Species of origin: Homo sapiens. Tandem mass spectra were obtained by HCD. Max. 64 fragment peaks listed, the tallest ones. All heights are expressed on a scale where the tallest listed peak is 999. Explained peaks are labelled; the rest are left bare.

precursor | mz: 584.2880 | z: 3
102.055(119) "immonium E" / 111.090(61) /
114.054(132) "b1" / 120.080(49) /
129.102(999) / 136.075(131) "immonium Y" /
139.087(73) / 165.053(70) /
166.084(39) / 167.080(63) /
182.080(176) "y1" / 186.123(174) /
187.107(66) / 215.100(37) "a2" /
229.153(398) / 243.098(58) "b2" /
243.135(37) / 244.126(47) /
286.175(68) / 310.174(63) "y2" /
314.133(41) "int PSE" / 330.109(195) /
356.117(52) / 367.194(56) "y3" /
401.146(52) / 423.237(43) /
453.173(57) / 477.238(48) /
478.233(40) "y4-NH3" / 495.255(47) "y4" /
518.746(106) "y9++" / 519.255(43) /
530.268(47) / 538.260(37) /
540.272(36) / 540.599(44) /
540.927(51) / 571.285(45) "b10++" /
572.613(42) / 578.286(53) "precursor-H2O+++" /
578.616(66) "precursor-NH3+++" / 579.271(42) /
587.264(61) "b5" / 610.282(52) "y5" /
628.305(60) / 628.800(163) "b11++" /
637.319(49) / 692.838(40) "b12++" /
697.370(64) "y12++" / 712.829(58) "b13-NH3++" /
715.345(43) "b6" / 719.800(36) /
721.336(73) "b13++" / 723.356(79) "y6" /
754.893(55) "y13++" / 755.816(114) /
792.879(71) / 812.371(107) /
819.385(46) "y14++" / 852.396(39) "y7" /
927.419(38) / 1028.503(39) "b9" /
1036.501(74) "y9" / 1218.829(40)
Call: [Acetyl]-AEDKTKPSELDQGKY
Conf.: almost certain
Formula: C75H119N19O29
Calculated monoisotopic mass: 1749.8421 Da
Precursor error: +0.0 ppm
Matched intensity: 37%